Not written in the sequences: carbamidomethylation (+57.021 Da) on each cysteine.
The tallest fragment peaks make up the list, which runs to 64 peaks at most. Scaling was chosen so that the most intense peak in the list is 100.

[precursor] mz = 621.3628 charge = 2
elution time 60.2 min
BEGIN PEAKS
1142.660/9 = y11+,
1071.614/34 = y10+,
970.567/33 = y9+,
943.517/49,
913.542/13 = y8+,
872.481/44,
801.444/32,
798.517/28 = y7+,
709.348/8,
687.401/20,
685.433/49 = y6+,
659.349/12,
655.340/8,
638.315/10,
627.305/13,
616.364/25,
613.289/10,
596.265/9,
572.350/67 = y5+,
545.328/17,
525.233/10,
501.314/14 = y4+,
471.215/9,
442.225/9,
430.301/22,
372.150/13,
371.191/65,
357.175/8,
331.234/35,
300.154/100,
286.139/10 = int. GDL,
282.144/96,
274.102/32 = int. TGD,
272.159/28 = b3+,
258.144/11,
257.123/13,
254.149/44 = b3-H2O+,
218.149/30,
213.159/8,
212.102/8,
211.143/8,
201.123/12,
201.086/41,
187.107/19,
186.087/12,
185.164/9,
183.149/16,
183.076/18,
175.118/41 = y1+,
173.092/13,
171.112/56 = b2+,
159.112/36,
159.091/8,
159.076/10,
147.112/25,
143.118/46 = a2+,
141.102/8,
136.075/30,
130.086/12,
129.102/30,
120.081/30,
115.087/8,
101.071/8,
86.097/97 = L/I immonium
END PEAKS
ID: VATGDLIANLVR
Estimated confidence: 0.99
PTMs: none
Chemical formula: C54H96N16O17
Monoisotopic mass: 1240.7139 Da
Bond coverage: 9 of 11
From protein: Uncharacterized protein (PHATRDRAFT_45399, B7FXJ7)
Position in protein: 539-550
Neutral mass: 1240.711 Da
Order not fixed by the main ion series: N9-V11

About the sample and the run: The sample originates from Phaeodactylum tricornutum. Experimental condition: material: cells. The sample was digested using trypsin. Mass spectrometer: Q Exactive Plus.